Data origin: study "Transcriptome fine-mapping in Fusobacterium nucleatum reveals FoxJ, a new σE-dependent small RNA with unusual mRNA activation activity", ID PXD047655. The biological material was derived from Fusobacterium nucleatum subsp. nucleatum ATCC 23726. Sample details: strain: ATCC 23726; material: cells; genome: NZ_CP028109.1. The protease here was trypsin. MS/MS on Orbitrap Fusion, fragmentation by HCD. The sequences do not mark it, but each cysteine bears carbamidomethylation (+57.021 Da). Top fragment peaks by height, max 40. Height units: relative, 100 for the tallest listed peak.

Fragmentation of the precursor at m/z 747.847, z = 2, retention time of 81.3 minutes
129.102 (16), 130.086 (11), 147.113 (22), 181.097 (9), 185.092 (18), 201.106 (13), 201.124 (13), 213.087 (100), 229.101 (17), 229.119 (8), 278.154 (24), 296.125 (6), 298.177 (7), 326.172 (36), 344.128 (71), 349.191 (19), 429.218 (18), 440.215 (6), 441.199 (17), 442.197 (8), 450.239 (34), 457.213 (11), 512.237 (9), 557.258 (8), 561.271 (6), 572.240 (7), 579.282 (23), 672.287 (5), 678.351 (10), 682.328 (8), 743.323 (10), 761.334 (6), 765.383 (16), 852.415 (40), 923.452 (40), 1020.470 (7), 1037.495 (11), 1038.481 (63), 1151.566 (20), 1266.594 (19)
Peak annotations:
m/z 129.10: y1-18
m/z 130.09: y1-17
m/z 147.11: y1
m/z 185.09: internal PD-28
m/z 201.11: a2
m/z 201.12: internal DL-28
m/z 213.09: internal PD
m/z 229.10: b2
m/z 229.12: internal DL
m/z 278.15: y2
m/z 326.17: internal PDL
m/z 344.13: b3
m/z 349.19: y3
m/z 429.22: a4
m/z 441.20: internal PDLN(deam)
m/z 450.24: y4
m/z 457.21: b4
m/z 512.24: internal PDLN(deam)A
m/z 561.27: y5-18
m/z 572.24: b5
m/z 579.28: y5
m/z 678.35: y6
m/z 682.33: y13^2
m/z 765.38: y7
m/z 852.42: y8
m/z 923.45: y9
m/z 1020.47: y10-18
m/z 1038.48: y10
m/z 1151.57: y11
m/z 1266.59: y12
Best match: MPDLN(deam)ASSVETAMK
Confidence in the match: confident, 99%
Theoretical neutral mass: 1493.6742 Da
Intensity explained: 90%
Cleavages seen: 13 of 13
Source protein: Large ribosomal subunit protein uL11 (rplK, Q8RHI2)
Protein's organism: Fusobacterium nucleatum
Precursor neutral mass: 1493.679 Da
Order not fixed by the main ion series: none